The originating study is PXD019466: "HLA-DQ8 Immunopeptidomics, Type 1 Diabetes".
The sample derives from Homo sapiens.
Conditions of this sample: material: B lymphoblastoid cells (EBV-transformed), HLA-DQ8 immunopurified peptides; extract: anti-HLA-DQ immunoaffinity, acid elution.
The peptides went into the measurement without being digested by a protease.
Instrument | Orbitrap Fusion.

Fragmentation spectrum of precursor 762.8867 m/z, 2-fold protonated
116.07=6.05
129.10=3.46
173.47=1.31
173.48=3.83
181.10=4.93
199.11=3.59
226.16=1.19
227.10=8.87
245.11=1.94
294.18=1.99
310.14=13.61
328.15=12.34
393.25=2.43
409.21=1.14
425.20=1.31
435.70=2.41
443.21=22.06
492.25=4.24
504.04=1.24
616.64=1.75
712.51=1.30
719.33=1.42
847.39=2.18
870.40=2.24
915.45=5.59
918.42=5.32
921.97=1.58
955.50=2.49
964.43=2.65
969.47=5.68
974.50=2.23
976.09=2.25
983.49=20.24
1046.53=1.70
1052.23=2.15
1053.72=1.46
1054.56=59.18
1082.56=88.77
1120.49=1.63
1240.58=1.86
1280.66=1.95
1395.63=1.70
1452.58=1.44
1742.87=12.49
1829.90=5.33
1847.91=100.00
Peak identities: 116.07 y1, 227.10 y2-18, 245.11 y2, 328.15 y3-18, 425.20 y4-18, 443.21 y4, 492.25 b10^2, 955.50 a10, 983.49 b10, 1054.56 a11, 1082.56 b11, 1280.66 b13
Peptide call: IPERAGSGSQVPTEP (high)
Error: +0.6 ppm
Matched intensity: 53%
Source protein: Syndecan-4 (SDC4, P31431)
Location: 89-103
Neutral mass: 1523.759 Da
Stretches of unproven order: I1-Q10, P12-T13